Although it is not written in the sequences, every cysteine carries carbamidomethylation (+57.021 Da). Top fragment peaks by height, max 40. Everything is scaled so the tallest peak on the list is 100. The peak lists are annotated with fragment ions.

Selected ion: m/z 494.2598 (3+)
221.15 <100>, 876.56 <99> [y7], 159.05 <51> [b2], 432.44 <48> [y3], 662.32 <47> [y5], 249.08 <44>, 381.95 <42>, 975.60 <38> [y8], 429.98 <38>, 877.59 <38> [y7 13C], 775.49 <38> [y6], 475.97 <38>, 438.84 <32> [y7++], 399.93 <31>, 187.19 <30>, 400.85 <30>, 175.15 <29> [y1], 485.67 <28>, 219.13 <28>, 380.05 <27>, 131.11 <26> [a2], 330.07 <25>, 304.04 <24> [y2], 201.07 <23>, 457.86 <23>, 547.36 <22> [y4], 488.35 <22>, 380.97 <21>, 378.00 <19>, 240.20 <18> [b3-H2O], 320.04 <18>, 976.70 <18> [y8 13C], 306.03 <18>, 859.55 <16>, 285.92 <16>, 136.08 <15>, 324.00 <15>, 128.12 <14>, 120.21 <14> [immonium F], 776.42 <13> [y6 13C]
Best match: ASVTFVTLDDKER [secure, 99%]
Precursor mass error: +0.4 ppm
Species: Fusarium oxysporum
Observed mass: 1479.758 Da
Peptide ends: one end was not made by the enzyme
Order not fixed by the main ion series: A1-S2, V3-F5

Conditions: The specimen is from Fusarium oxysporum f. sp. lycopersici 4287. Conditions of this sample: strain: 4287; extract: secreted proteins, 3 kDa cutoff concentrate, in-gel trypsin digest. The peptides result from digestion with trypsin. Spectrometer: LTQ Orbitrap Elite. Low-resolution MS/MS; allow 0.5 m/z on fragment masses.